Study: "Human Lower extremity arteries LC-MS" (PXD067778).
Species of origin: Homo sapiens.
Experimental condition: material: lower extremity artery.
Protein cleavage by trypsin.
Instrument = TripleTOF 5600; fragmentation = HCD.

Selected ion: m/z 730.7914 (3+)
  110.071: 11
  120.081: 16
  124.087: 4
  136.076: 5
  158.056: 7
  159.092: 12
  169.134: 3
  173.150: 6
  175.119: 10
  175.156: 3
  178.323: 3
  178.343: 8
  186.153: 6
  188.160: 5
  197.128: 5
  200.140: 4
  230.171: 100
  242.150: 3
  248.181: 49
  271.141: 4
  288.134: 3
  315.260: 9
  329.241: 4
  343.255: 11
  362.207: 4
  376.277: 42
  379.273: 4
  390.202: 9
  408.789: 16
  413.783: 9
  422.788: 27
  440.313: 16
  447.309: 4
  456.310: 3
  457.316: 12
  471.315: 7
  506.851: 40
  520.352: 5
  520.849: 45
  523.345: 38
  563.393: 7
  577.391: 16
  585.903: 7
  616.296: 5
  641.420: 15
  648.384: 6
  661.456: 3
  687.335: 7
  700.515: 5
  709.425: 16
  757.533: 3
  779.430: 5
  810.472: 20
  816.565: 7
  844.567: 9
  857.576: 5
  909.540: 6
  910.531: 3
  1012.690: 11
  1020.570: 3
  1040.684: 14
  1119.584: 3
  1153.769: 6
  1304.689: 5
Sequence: [TMT6plex]-LK[TMT6plex]GSPVIQVTWFK[TMT6plex], 99%
Formula: C97[13C]12H175N20[15N]3O23
Precursor error: -1.0 ppm
Bonds covered: 12 of 12
Source protein: Titin (TTN, Q8WZ42)
Observed mass: 2189.352 Da
Order not fixed by the main ion series: none
Peaks accounted for: 376.277 = y1; 523.345 = y2; 709.425 = y3; 810.472 = y4; 909.540 = y5; 343.255 = b1; 700.515 = b2; 757.533 = b3; 379.273 = b3(2+); 844.567 = b4; 422.788 = b4(2+); 471.315 = b5(2+); 1040.684 = b6; 520.849 = b6(2+); 1153.769 = b7; 577.391 = b7(2+); 641.420 = b8(2+); 1020.570 = y6-NH3; 413.783 = b4-H2O(2+); 315.260 = a1; 1012.690 = a6; 169.134 = int. PV-CO; 197.128 = int. PV; 242.150 = int. IQ; 288.134 = int. TW; 120.081 = F immonium; 159.092 = W immonium; 230.171 = cleaved tag